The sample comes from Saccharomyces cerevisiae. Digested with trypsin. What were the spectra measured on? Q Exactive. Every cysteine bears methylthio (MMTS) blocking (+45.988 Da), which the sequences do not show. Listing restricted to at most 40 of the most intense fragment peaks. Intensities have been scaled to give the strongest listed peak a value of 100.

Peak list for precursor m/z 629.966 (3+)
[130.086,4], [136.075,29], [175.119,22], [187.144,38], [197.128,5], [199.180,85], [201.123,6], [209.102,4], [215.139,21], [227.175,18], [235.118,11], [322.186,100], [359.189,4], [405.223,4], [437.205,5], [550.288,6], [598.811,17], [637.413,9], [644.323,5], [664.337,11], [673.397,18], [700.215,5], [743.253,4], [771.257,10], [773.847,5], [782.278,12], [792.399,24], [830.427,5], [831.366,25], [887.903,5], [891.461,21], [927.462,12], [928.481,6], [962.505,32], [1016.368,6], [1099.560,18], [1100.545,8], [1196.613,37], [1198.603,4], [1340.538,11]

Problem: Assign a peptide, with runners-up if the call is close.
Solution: {"ILDCNSPHAVQNLDFR": "99%"}

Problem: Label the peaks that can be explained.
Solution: 175.119 = y1+ | 199.180 = a2+ | 209.102 = int. HA | 227.175 = b2+ | 235.118 = int. PH | 322.186 = y2+ | 405.223 = int. PHAV | 598.811 = y10++ | 664.337 = y5+ | 773.847 = y13++ | 792.399 = y6+ | 831.366 = y14++ | 887.903 = y15++ | 891.461 = y7+ | 962.505 = y8+ | 1099.560 = y9+ | 1196.613 = y10+

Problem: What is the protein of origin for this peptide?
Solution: Uncharacterized protein YKL187C (YKL187C, P34231), residues 484 to 499.

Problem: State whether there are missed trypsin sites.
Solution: It has none.